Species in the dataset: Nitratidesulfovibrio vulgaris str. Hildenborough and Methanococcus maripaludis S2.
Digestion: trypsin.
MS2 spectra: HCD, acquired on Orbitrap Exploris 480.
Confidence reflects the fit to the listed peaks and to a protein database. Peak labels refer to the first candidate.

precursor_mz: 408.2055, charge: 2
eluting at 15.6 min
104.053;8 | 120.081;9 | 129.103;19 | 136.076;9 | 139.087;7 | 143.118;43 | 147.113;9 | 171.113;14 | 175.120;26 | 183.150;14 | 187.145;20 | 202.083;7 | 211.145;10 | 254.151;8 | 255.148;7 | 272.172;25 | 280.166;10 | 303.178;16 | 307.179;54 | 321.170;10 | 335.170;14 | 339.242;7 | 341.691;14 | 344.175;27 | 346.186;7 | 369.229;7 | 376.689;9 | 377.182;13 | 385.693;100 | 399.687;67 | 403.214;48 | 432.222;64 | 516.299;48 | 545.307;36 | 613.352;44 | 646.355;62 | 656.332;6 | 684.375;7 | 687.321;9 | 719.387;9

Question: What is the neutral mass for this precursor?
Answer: From (m/z − 1.00728) × 2 we get 814.396 Da.

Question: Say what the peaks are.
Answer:
175.120	y(1)
272.172	y(2)
369.229	y(3)
684.375	y(6)
255.148	y(2)-NH3
399.687	precursor-NH3 2+
104.053	imm(M)

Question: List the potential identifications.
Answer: MDSLPPR 90%
Probably co-isolated: GGSPLMPR/2 at m/z 407.72, with b(3) 202.083, y(3) 403.214, y(4) 516.299, y(5) 613.352